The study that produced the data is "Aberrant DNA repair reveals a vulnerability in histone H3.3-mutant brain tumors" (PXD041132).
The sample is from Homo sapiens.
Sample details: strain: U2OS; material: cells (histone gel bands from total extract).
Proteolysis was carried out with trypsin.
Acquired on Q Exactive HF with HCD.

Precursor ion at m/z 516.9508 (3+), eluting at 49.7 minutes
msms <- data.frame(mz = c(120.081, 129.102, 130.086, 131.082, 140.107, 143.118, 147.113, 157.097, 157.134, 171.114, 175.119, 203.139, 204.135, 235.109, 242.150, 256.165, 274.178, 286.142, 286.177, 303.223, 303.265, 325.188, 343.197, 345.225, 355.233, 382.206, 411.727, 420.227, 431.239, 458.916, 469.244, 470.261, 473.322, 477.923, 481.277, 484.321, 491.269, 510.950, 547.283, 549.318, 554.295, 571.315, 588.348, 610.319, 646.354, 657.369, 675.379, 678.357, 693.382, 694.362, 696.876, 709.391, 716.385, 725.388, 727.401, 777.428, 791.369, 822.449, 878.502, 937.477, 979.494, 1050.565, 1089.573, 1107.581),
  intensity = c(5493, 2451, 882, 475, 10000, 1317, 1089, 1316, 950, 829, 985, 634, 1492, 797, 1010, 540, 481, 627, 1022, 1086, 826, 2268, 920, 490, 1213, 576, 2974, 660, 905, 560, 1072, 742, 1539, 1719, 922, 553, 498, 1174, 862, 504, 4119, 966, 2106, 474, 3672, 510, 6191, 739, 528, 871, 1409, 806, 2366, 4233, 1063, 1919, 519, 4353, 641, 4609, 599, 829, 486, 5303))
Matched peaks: {"y1+ +K": 147.113, "y2+ +G": 204.135, "y4+ +RI": 473.322, "y5+ +D": 588.348, "y6+ +S": 675.379, "y7+ +F": 822.449, "y7++": 411.727, "y8+ +D": 937.477, "y8++": 469.244, "y9+ +L": 1050.565, "y10+ +G": 1107.581, "y10++": 554.295, "y11++ +K[+56.0262]": 646.354, "y11+++": 431.239, "y12++ +T": 696.876, "y13++ +G": 725.388, "b2+ +VG": 157.097, "b7+": 727.401, "y1-NH3+": 130.086, "y5-NH3+": 571.315, "y6-H2O+": 657.369, "y10-H2O+": 1089.573, "y13-H2O++": 716.385, "b5-H2O+": 481.277, "b7-H2O+": 709.391, "a2+": 129.102, "parent-H2O+++": 510.950, "internal GL-CO": 143.118, "internal GL": 171.114, "internal FS": 235.109, "internal K[+56.0262]G": 242.150, "internal GLD": 286.142, "internal TK[+56.0262]": 286.177, "internal GTK[+56.0262]-H2O": 325.188, "internal GTK[+56.0262]": 343.197, "internal K[+56.0262]GL": 355.233, "internal K[+56.0262]GLD": 470.261, "immonium F": 120.081}
ID: VGTK[+56.0262]GLDFSDRIGK
Probability correct: 90%
Lower-ranked matches: none found
Modifications: propionylation on K4
Calculated mass: 1547.8308 Da
Precursor mass error: -0.1 ppm
Protein match: Dynactin subunit 2 (DCTN2, Q13561)
Residues: 62-75
Neutral mass: 1547.831 Da
Order taken from the database: R11-I12